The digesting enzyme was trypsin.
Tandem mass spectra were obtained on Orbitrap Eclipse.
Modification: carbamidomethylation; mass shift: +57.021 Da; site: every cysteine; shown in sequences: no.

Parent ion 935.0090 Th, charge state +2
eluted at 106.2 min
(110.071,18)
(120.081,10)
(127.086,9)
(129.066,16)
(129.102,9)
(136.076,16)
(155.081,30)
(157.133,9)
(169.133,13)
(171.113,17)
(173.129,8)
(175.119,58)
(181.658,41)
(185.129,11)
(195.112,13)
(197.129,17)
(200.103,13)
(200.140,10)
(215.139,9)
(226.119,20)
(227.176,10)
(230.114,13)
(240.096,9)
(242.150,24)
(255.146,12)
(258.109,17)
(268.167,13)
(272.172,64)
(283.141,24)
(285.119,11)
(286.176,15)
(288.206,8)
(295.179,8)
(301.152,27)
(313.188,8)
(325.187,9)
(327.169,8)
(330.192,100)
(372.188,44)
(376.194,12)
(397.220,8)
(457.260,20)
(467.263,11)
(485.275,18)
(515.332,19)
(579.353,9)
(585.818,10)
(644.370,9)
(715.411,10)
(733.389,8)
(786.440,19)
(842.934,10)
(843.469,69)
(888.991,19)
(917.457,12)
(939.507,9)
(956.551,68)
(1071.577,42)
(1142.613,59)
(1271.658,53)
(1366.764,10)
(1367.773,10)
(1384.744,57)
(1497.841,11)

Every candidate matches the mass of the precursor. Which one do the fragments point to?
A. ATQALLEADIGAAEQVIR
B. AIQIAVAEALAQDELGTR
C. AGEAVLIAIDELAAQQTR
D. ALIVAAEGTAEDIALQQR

A = ATQALLEADIGAAEQVIR.

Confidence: 99%
Fragment assignments: 175.119: y1 | 288.206: y2 | 515.332: y4 | 644.370: y5 | 715.411: y6 | 786.440: y7 | 843.469: y8 | 956.551: y9 | 1071.577: y10 | 1142.613: y11 | 1271.658: y12 | 1384.744: y13 | 1497.841: y14 | 301.152: b3 | 372.188: b4 | 485.275: b5 | 155.081: b2-H2O | 283.141: b3-H2O | 467.263: b5-H2O | 129.066: int GA | 157.133: int AL-CO | 171.113: int IG | 185.129: int AL | 200.103: int QA | 227.176: int LL | 230.114: int TQ | 240.096: int EQ-H2O | 242.150: int IGA | 258.109: int EQ | 313.188: int QAL